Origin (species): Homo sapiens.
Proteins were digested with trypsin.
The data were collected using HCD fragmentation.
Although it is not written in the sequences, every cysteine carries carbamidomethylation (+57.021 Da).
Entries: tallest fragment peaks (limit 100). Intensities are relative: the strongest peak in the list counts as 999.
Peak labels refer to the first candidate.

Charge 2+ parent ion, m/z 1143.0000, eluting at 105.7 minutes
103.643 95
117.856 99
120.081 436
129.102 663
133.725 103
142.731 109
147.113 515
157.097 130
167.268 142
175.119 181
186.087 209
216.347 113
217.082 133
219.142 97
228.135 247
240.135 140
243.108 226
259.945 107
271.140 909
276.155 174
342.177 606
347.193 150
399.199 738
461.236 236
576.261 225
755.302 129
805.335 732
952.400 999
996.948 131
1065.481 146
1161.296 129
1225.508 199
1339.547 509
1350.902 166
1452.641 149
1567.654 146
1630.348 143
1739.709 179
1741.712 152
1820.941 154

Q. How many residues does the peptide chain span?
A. 20 amino acid residues.

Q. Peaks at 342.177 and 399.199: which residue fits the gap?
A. Taking the difference yields 57.022, in agreement with glycine (G), residue mass 57.021.

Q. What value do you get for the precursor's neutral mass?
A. Mass (neutral) 2283.985 Da, computed as (m/z − 1.00728) × 2.

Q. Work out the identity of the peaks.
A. 147.113 = y(1) +K; 276.155 = y(2) +E; 347.193 = y(3) +A; 461.236 = y(4) +N; 576.261 = y(5) +D; 805.335 = y(7) +ND; 952.400 = y(8) +F; 1065.481 = y(9) +I; 1225.508 = y(10) +C; 1339.547 = y(11) +N; 1452.641 = y(12) +L; 1567.654 = y(13) +D; 1739.709 = y(15) +GD; 157.097 = b(1) +[Carbamyl]-I; 271.140 = b(2) +N; 342.177 = b(3) +A; 399.199 = b(4) +G; 129.102 = a(1); 186.087 = NA internal; 228.135 = LN internal; 243.108 = NAG internal; 120.081 = Imm-F

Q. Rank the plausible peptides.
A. [Carbamyl]-INAGFGDDLNCIFNDDNAEK
P(correct): 99%

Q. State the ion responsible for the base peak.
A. Identity of m/z 952.400: y(8) - the last 8 residues (FNDDNAEK), charge 1+.

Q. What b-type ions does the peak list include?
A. b1, b2, b3 and b4.